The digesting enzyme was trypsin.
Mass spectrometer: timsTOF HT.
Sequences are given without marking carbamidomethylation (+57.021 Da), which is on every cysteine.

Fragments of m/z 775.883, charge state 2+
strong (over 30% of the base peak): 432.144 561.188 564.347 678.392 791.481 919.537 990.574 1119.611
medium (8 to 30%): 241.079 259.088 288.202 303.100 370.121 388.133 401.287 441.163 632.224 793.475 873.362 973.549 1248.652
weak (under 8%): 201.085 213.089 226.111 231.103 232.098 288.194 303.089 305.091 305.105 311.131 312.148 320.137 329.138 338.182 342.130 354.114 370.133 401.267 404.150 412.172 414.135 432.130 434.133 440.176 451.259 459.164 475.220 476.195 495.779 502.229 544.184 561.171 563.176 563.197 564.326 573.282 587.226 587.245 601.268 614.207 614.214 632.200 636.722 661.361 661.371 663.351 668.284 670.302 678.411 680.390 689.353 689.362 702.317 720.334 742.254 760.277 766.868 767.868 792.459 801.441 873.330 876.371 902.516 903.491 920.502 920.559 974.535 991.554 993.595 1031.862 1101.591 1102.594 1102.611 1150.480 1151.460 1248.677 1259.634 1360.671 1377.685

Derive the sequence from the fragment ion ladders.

Neutral precursor mass: 1549.751 Da, from m/z 775.883 at charge 2+.

For the y series, read from the C-terminus and start from water plus a proton (19.018):
y2 288.202: +269.184 = possibly L/I + R
y3 401.287: +113.085 = L/I
y4 564.347: +163.060 = Y
y5 678.392: +114.045 = N
y6 791.481: +113.089 = L/I
y7 919.537: +128.056 = Q
y8 990.574: +71.037 = A
y9 1119.611: +129.037 = E
y10 1248.652: +129.041 = E
y11 1377.685: +129.033 = E
What remains between the final y ion and the whole peptide (MH+)? 173.07 = M with the terminal +42.01

b ions, from the N-terminus, starting at a proton (1.007):
b ion 303.100: +302.093 = residues left unassigned
b ion 432.144: +129.044 = E
b ion 561.188: +129.044 = E
b ion 632.224: +71.036 = A
b ion 760.277: +128.053 = Q
b ion 873.362: +113.085 = L/I
b ion 1150.480: +277.118 = possibly N + Y
The last b ion falls 382.27 short of MH+ minus water, which corresponds to residues left unassigned

Result: (ac)-MEEEAQLNYL[269.184 Da], incomplete where a mass is shown. Each L may be isoleucine.

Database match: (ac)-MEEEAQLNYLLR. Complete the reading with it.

269.184 Da is LR, whose residues add up to 269.185.
Its calculated mass is 1549.745 Da, and the precursor gives 1549.751.

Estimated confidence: very high
Marked peaks:
* 201.085 = int EA
* 288.202 = y2
* 303.100 = b2
* 370.121 = int EEE-18
* 388.133 = int EEE
* 401.287 = y3
* 404.150 = a3
* 414.135 = b3-18
* 432.144 = b3
* 561.188 = b4
* 564.347 = y4
* 614.214 = b5-18
* 632.224 = b5
* 661.371 = y5-17
* 678.392 = y5
* 689.353 = y11^2
* 760.277 = b6
* 766.868 = precursor-18^2
* 791.481 = y6
* 873.362 = b7
* 902.516 = y7-17
* 919.537 = y7
* 973.549 = y8-17
* 990.574 = y8
* 1101.591 = y9-18
* 1102.594 = y9-17
* 1119.611 = y9
* 1150.480 = b9
* 1248.652 = y10
* 1360.671 = y11-17
* 1377.685 = y11